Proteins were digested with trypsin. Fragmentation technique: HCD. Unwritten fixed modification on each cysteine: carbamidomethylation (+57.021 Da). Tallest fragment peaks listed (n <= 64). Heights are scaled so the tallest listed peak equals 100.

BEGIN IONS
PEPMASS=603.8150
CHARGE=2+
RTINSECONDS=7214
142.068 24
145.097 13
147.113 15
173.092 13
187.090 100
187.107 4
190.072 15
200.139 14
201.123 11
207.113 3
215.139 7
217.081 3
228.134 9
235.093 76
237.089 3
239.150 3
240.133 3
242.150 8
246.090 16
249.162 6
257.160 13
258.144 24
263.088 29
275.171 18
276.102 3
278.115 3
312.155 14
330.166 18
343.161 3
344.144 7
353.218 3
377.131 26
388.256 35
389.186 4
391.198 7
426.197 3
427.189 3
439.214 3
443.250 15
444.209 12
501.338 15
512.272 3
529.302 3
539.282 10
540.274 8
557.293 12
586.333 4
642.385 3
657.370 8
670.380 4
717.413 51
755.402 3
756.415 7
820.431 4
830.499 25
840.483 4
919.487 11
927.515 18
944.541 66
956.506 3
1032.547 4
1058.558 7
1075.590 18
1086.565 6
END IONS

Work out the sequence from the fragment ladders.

The uncharged mass of the precursor at m/z 603.8150 (2+) is 1205.615 Da.

y series (read from the C-terminus; start 19.018, water plus a proton):
y1 147.113: +128.095 = K
y2 275.171: +128.058 = Q
y3 388.256: +113.085 = L/I
y4 501.338: +113.082 = L/I
y6 717.413: +216.075 = a gap, perhaps D + T, or E + S
y7 830.499: +113.086 = L/I
y8 944.541: +114.042 = N
y9 1075.590: +131.049 = M
MH+ - last y ion: 131.03 = M

The b series goes from the N-terminus, and its starting value is a proton (1.007):
b2 263.088: +262.081 = a gap, perhaps D + F, or D + M(+15.99), or M + M
b3 377.131: +114.043 = N

Putting the steps together: MMNL{216.075}LLQK. This is not a full sequence. Mass does not tell L from I, so L stands for either.

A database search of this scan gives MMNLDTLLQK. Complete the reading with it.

216.075 Da is DT, whose residues add up to 216.075.
Its calculated mass is 1205.615 Da, and the precursor gives 1205.615.

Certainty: secure
Fragment ions:
* 147.113 = y1
* 275.171 = y2
* 388.256 = y3
* 501.338 = y4
* 717.413 = y6
* 830.499 = y7
* 944.541 = y8
* 1075.590 = y9
* 263.088 = b2
* 377.131 = b3
* 257.160 = y2-18
* 258.144 = y2-17
* 927.515 = y8-17
* 1058.558 = y9-17
* 235.093 = a2
* 200.139 = int(NL-28)
* 215.139 = int(TL)
* 217.081 = int(DT)
* 228.134 = int(NL)
* 242.150 = int(LQ)
* 246.090 = int(MN)
* 312.155 = int(LDT-18)
* 330.166 = int(LDT)
* 343.161 = int(NLD)
* 443.250 = int(LDTL)
* 444.209 = int(NLDT)